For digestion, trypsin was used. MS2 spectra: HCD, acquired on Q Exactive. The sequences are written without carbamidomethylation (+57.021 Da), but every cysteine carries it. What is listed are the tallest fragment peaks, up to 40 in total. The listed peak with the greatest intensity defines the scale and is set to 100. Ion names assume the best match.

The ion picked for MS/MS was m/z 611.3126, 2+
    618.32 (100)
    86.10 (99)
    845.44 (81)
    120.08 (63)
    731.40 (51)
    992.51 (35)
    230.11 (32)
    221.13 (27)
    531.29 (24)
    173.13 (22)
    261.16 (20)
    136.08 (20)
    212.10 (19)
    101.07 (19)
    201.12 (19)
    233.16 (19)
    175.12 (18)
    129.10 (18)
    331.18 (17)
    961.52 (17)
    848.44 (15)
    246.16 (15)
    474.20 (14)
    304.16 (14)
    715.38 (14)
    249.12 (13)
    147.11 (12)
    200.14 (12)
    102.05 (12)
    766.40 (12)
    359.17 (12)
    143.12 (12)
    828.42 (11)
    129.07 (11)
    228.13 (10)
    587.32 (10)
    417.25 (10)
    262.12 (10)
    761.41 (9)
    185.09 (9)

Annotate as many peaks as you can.
618.32 (y5), 86.10 (immonium L/I), 845.44 (y7), 120.08 (immonium F), 731.40 (y6), 992.51 (y8), 230.11 (b3), 221.13 (TF-CO internal), 531.29 (y4), 173.13 (LS-CO internal), 212.10 (b3-H2O), 101.07 (a2), 201.12 (LS internal), 474.20 (b5-NH3), 304.16 (y2), 249.12 (TF internal), 200.14 (NL-CO internal), 102.05 (immonium E), 359.17 (b4-H2O), 828.42 (y7-NH3), 129.07 (b2), 228.13 (NL internal), 417.25 (y3), 262.12 (FN internal)

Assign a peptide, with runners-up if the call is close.
GATFNLSNLRE (very high, 99%)

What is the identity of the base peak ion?
That's y5 at m/z 618.32, in other words the last 5 residues (SNLRE), charge 1+.